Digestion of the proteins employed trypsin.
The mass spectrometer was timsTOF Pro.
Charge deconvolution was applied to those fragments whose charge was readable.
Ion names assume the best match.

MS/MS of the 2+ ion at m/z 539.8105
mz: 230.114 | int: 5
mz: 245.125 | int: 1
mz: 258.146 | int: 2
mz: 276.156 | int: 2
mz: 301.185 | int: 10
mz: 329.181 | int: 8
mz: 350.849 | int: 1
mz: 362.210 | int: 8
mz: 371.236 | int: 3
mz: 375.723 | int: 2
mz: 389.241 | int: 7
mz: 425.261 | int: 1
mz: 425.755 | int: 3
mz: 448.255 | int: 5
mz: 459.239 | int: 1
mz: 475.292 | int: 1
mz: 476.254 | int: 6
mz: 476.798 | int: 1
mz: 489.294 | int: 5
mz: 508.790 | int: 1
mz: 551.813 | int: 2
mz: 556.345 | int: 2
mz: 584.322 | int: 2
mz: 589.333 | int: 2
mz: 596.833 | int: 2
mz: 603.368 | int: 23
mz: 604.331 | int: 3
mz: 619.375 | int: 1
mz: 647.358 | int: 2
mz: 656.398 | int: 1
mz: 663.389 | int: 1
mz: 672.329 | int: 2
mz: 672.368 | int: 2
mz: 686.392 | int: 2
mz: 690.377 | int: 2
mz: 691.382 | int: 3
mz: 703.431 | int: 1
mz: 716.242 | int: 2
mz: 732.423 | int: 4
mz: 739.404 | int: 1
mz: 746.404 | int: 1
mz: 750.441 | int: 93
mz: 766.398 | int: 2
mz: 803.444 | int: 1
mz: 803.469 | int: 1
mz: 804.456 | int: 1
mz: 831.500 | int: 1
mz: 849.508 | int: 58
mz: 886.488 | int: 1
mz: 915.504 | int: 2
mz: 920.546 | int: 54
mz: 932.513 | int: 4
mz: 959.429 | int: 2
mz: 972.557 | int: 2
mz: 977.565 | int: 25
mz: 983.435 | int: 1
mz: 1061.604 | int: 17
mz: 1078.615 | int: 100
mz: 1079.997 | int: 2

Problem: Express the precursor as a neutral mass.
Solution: First m/z − 1.00728, then × 2: 1077.606 Da.

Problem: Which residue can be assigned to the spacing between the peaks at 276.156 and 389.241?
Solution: Gap 113.085: leucine or isoleucine (L/I), residue mass 113.084.

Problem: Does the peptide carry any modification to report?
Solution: Yes - hydroxyisobutyrylation on K6.

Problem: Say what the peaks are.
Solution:
m/z 276.156: y2
m/z 389.241: y3
m/z 603.368: y4
m/z 750.441: y5
m/z 375.723: y5++
m/z 849.508: y6
m/z 425.261: y6++
m/z 920.546: y7
m/z 977.565: y8
m/z 489.294: y8++
m/z 230.114: b3
m/z 329.181: b4
m/z 476.254: b5
m/z 690.377: b6
m/z 803.469: b7
m/z 932.513: b8
m/z 258.146: y2-H2O
m/z 371.236: y3-H2O
m/z 732.423: y5-H2O
m/z 831.500: y6-H2O
m/z 672.368: b6-H2O
m/z 448.255: a5
m/z 1078.615: precursor
m/z 362.210: int. FK[hydroxyisobutyryl]
m/z 475.292: int. FK[hydroxyisobutyryl]L
m/z 604.331: int. FK[hydroxyisobutyryl]LE

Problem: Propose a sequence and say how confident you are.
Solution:
  TGAVFK[hydroxyisobutyryl]LEK, 90%